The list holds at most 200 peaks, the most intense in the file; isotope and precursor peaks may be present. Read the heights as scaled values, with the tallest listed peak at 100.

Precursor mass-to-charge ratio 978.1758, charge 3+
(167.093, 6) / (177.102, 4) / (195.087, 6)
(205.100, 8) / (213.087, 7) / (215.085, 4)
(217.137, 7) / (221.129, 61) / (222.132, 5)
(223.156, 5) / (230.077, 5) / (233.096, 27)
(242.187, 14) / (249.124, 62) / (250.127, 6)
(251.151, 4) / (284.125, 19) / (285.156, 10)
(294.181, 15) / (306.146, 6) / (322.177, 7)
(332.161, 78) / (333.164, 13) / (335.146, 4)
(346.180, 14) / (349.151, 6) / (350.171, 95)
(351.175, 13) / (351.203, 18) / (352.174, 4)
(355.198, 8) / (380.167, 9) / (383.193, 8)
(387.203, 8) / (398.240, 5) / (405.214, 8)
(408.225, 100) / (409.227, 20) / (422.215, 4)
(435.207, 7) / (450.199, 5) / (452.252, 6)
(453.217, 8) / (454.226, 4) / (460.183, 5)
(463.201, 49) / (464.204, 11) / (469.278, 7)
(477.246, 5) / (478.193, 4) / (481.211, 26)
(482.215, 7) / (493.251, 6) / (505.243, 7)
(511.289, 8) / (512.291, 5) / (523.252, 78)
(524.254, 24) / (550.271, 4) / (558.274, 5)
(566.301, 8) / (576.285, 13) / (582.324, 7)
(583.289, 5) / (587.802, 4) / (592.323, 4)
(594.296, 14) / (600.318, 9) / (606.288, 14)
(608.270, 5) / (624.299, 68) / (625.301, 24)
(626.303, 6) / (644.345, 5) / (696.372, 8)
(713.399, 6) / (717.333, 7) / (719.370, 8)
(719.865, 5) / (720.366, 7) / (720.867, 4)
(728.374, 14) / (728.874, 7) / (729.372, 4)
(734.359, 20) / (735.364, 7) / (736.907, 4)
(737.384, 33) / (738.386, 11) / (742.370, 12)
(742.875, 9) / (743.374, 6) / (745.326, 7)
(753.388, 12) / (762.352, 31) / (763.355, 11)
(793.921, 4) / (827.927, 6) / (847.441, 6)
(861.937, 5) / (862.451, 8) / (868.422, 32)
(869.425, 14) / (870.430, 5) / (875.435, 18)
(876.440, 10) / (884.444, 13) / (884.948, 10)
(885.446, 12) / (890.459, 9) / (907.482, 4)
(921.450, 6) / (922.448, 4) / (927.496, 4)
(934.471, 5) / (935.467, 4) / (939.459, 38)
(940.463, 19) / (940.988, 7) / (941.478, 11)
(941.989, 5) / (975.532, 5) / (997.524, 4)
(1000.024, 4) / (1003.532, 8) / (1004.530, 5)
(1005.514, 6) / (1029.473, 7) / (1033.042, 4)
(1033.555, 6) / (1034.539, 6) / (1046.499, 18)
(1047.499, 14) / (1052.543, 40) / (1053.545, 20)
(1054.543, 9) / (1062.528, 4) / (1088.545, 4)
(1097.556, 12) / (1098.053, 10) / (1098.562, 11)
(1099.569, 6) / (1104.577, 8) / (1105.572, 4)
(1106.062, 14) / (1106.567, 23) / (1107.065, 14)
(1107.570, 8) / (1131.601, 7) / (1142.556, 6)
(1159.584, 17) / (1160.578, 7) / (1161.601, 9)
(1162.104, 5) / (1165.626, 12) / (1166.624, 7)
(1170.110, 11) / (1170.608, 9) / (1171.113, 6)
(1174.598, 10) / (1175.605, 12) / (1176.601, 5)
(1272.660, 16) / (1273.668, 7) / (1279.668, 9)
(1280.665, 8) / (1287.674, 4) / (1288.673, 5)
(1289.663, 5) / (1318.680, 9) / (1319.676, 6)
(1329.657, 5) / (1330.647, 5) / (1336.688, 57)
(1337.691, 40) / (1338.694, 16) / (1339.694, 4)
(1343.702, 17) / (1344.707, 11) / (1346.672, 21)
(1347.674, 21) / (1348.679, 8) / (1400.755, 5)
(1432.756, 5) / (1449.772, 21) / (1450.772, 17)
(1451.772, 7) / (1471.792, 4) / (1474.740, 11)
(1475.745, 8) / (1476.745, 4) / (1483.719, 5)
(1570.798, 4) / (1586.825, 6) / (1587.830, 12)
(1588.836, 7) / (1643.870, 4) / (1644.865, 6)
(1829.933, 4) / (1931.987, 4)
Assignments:
ion	m/z
y2 +FK	294.181
y3 +G	351.203
y4 +G	408.225
y5 +N[Deamidated]	523.252
y6 +T	624.299
y7 +I	737.384
y8 +M	868.422
y9 +A	939.459
y10 +L	1052.543
y11 +I	1165.626
y12 +N	1279.668
y13 +G	1336.688
y14 +I	1449.772
y15 +H	1586.825
y15++	793.921
y16 +G	1643.870
y20++	1000.024
y22++ +PD	1106.062
y23++ +K	1170.110
b2 +TF	249.124
b3 +T	350.171
b4 +M	481.211
b5 +I	594.296
b8 +KPD	934.471
b9 +A	1005.514
b10 +V	1104.577
b11 +A	1175.605
b12 +N	1289.663
b13 +G	1346.672
b14 +H	1483.719
b14++	742.370
b17++ +IGN	884.444
b18++ +I	940.988
b19++ +L	997.524
b20++ +A	1033.042
y6-H2O	606.288
y7-H2O	719.370
y9-H2O	921.450
y10-H2O	1034.539
y13-H2O	1318.680
y14-NH3	1432.756
y22-NH3++	1097.556
y23-NH3++	1161.601
b3-H2O	332.161
b4-H2O	463.201
b5-H2O	576.285
b13-NH3	1329.657
b17-H2O++	875.435
a2	221.129
a3	322.177
a4	453.217
a5	566.301
GH-CO internal	167.093
GH internal	195.087
TM-CO internal	205.100
PD internal	213.087
TM-H2O internal	215.085
HI-CO internal	223.156
N[Deamidated]GG internal	230.077
TM internal	233.096
IK internal	242.187
HI internal	251.151
PDA internal	284.125
VAN internal	285.156
TMI internal	346.180
ANGH internal	380.167
PDAV internal	383.193
IGNI internal	398.240
NGHI internal	422.215
PDAVA internal	454.226
FTMI internal	493.251
a2 isotope	222.132
b2 isotope	250.127
b3-H2O isotope	333.164
b3 isotope	351.175
y4 isotope	409.227
b4-H2O isotope	464.204
b4 isotope	482.215
y5 isotope	524.254
y6 isotope	625.301
y6 2nd isotope	626.303
y7 isotope	738.386
b14++ isotope	742.875
b14++ 2nd isotope	743.374
y8 isotope	869.425
y8 2nd isotope	870.430
b17++ isotope	884.948
b17++ 2nd isotope	885.446
y9-H2O isotope	922.448
b8 isotope	935.467
y9 isotope	940.463
y10 isotope	1053.545
y10 2nd isotope	1054.543
y22-NH3++ isotope	1098.053
y22-NH3++ 2nd isotope	1098.562
b10 isotope	1105.572
y22++ isotope	1106.567
y22++ 2nd isotope	1107.065
y22++ 3rd isotope	1107.570
y23-NH3++ isotope	1162.104
y11 isotope	1166.624
y23++ isotope	1170.608
y23++ 2nd isotope	1171.113
b11 isotope	1176.601
y12 isotope	1280.665
y13-H2O isotope	1319.676
y13 isotope	1337.691
y13 2nd isotope	1338.694
y13 3rd isotope	1339.694
b13 isotope	1347.674
b13 2nd isotope	1348.679
y14 isotope	1450.772
y14 2nd isotope	1451.772
y16 isotope	1644.865
Candidates: {"TFTMIKPDAVANGHIGNILAMITN[Deamidated]GGFK": "99%"}
Monoisotopic mass: 2931.4987 Da | Precursor error: +2.4 ppm | Share of listed intensity explained: 74% | Precursor neutral mass: 2931.506 Da | Stretches of unproven order: T1-F2, P7-D8, F27-K28

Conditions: Taxonomy: Flavobacterium johnsoniae UW101. The sample: strain: UW101; extract: SDS-PAGE gel bands, trypsin digest. Digested with trypsin. Measured on Orbitrap Fusion Lumos.